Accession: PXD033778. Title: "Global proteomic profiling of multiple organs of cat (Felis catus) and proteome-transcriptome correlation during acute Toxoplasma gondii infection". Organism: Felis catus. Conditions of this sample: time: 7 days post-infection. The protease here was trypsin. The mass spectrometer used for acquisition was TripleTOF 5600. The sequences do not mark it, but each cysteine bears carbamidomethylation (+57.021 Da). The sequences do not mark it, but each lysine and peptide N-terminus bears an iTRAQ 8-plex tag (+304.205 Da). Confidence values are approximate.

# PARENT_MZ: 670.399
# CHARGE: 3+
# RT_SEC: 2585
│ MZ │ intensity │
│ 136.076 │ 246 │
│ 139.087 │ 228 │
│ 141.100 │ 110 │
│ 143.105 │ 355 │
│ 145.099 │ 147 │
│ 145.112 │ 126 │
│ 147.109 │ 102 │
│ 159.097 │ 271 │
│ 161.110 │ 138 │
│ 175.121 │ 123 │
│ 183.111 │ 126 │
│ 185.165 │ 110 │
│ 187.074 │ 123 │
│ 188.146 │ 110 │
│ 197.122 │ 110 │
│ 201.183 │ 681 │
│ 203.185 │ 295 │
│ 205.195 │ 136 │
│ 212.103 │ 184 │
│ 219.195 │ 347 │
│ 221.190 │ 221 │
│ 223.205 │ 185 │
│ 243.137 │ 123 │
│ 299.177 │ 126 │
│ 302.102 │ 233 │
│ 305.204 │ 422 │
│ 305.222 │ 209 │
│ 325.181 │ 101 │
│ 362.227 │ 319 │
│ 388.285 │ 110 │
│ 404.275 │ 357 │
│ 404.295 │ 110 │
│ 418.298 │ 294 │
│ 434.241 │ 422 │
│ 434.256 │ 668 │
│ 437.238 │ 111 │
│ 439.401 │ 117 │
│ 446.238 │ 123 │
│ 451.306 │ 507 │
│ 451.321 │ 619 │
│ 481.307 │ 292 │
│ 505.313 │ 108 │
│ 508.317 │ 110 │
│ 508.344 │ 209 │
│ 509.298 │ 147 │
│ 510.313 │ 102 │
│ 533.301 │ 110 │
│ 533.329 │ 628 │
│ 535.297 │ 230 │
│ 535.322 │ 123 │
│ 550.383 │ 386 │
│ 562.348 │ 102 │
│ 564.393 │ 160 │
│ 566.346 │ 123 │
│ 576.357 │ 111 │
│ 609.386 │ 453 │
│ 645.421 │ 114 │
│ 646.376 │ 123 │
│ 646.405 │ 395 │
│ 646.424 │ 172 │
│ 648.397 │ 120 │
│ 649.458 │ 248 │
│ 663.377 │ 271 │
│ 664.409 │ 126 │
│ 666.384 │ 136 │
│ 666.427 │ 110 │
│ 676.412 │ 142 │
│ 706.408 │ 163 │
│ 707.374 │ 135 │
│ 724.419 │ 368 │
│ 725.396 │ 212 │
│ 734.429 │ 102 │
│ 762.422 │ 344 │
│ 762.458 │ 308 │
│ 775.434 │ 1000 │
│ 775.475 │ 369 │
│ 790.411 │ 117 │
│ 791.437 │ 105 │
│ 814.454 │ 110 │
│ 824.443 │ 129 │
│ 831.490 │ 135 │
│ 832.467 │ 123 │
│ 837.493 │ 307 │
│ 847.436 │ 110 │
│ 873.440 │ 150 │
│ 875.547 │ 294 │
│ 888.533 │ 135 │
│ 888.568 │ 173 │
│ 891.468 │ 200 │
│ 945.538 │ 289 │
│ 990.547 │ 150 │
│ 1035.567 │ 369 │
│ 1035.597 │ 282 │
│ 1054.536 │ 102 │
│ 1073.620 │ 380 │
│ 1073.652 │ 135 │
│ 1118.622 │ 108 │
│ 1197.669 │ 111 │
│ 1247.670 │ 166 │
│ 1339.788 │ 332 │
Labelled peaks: 451.321 y1; 508.344 y2; 609.386 y3; 724.419 y4; 837.493 y5; 434.256 b1; 533.329 b2; 646.405 b3; 888.533 b5; 945.538 b6; 1073.620 b7; 706.408 y4-H2O; 707.374 y4-NH3
Match: EVLELGQVLDTGK (very likely, 90%)
PTMs: only the fixed ones; Elemental formula: C75[13C]14H153N21[15N]2O28; Intensity explained: 21%; Bonds covered: 11 of 12; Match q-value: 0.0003; Protein match: Canopy FGF signaling regulator 4 (CNPY4, A0ABI7W5M9); Protein positions: 71-83; Protein's organism: Felis catus; Observed mass: 2008.175 Da; Residues the ladder does not order: E4-L5